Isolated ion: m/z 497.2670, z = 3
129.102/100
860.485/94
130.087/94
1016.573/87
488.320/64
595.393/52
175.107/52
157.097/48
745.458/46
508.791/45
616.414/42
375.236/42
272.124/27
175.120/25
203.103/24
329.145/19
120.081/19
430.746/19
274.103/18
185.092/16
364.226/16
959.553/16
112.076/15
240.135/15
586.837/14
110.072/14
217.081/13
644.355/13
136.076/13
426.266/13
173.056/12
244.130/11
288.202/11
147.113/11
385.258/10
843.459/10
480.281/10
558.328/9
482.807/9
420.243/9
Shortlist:
  TTDGVGVDEKLSLR, probability 99%
Modifications: none; Formula: C62H108N18O24; Calculated mass: 1488.7784 Da; Precursor mass error: +0.5 ppm; Explained intensity: 76%; Measured neutral mass: 1488.779 Da; Order taken from the database: none
Matched peaks: 175.120 -> y1; 288.202 -> y2; 375.236 -> y3; 488.320 -> y4; 616.414 -> y5; 745.458 -> y6; 860.485 -> y7; 430.746 -> y7(2+); 959.553 -> y8; 480.281 -> y8(2+); 1016.573 -> y9; 508.791 -> y9(2+); 558.328 -> y10(2+); 586.837 -> y11(2+); 644.355 -> y12(2+); 203.103 -> b2; 364.226 -> y6-H2O(2+); 843.459 -> y7-NH3; 185.092 -> b2-H2O; 175.107 -> a2; 129.102 -> int(GV-CO); 157.097 -> int(GV); 173.056 -> int(DG); 217.081 -> int(TD); 272.124 -> int(DGV); 274.103 -> int(TDG); 329.145 -> int(DGVG)

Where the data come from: Recorded for this sample: run type: standard. Fragment ions were generated by HCD. These are synthetic peptides, not a digest.